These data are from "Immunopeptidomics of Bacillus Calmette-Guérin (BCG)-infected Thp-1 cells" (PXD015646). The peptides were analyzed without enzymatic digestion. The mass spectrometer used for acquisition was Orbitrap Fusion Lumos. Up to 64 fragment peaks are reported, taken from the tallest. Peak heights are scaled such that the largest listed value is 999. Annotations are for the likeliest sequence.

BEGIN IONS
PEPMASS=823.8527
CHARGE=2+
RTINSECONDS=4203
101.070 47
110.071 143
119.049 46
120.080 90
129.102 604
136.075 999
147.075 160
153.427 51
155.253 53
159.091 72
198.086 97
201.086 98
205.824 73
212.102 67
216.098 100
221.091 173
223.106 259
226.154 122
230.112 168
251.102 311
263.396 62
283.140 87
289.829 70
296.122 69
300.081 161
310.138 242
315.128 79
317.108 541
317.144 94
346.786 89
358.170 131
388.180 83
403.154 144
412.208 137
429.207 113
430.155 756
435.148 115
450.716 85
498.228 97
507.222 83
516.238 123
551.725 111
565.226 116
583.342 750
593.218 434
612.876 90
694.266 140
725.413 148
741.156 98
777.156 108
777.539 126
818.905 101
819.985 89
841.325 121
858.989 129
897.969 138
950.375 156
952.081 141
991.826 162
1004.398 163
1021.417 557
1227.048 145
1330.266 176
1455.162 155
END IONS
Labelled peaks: imm(Q) at 101.070 | imm(Y) at 136.075 | y2+ at 147.075 | b2+ at 201.086 | y3+ at 310.138 | b3+ at 315.128 | internal SND at 317.108 | internal TQS at 317.144 | internal TQQ at 358.170 | internal ATQS at 388.180 | internal TQQA at 429.207 | b4+ at 430.155 | y5-H2O+ at 507.222 | a5+ at 565.226 | b5+ at 593.218 | b6+ at 694.266 | b8+ at 950.375 | b9-NH3+ at 1004.398 | b9+ at 1021.417
Assignment: [Acetyl]-ASNDYTQQATQSYGA, probability 0.99
PTMs: acetylation on the N-terminus | Monoisotopic mass: 1645.6856 Da | Mass error: +3.2 ppm | Share of listed intensity explained: 44% | Bonds covered: 9 of 14 | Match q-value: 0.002 | From protein: RNA-binding protein FUS (FUS, P35637) | Location: 2-16 | Precursor neutral mass: 1645.691 Da | Residues whose order the peaks leave open: A1-S2, T10-S12, G14-A15